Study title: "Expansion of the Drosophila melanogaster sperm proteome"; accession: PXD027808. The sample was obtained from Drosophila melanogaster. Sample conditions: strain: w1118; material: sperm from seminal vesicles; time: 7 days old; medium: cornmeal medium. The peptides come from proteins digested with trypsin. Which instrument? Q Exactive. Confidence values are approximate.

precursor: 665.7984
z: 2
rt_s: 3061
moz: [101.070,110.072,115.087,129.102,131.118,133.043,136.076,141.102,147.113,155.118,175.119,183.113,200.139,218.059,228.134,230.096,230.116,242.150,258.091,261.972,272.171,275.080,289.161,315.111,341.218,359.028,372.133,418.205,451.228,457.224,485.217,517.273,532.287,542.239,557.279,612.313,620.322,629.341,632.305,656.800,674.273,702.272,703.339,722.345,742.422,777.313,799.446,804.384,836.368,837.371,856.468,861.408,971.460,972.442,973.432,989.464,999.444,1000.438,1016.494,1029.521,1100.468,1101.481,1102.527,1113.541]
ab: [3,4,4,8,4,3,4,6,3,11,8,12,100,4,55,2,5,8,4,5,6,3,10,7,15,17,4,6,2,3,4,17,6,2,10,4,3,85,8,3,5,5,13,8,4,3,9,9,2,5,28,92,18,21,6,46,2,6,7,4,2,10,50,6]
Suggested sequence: C[Carbamidomethyl]GPC[Carbamidomethyl]GGIPPYPR [highly likely, 90%]
Elemental formula: C57H87N17O16S2
Calculated monoisotopic mass: 1329.5958 Da
Share of listed intensity explained: 27%
Bond coverage: 9 of 11
Neutral mass: 1329.582 Da
Residues the ladder does not order: C1-G2, P9-Y10
Peak assignments: y1 175.119 | y2 272.171 | y4 532.287 | y5 629.341 | y6 742.422 | y7 799.446 | y8 856.468 | y9 1016.494 | y10 1113.541 | y10^2 557.279 | b2 218.059 | b3 315.111 | b7 702.272 | y3-17 418.205 | y5-17 612.313 | a1 133.043 | a7 674.273 | p-18^2 656.800 | internal C[Carbamidomethyl]GG 275.080 | internal GPC[Carbamidomethyl]G 372.133 | internal PC[Carbamidomethyl]GGI 485.217 | immonium Y 136.076
Likely interfering peptide: NILQGTADVENR/2 at m/z 665.34, with b2 228.134 | y2 289.161 | b3 341.218 | y4 517.273 | y6 703.339 | y7 804.384 | y8 861.408 | y9 989.464